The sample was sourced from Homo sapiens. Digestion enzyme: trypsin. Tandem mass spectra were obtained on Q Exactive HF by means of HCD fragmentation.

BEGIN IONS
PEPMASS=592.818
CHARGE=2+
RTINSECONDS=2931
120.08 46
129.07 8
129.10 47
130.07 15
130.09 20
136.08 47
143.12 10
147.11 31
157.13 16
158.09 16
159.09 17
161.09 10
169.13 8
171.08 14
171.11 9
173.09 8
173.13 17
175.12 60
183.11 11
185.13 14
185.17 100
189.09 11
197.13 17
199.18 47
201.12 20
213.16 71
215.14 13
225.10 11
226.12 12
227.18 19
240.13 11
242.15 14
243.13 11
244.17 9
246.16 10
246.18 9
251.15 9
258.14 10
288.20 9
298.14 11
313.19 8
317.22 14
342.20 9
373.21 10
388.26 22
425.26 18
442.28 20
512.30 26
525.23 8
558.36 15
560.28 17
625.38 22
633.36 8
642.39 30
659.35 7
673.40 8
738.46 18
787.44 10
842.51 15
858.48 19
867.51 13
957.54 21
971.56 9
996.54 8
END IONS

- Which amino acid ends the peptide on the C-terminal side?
  R (arginine).

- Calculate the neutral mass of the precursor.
  From (m/z − 1.00728) × 2 we get 1183.621 Da.

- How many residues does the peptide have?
  10 amino acid residues.

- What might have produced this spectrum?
  TSEELLSHLR
ID confidence: firm

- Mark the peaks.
  y1 = 175.12; y4 = 512.30; y5 = 625.38; y6 = 738.46; y3 = 425.26; y1-NH3 = 158.09; b2-H2O = 171.08; y7 = 867.51; b2 = 189.09; a2 = 161.09; y2 = 288.20; y5²⁺ = 313.19; y8 = 996.54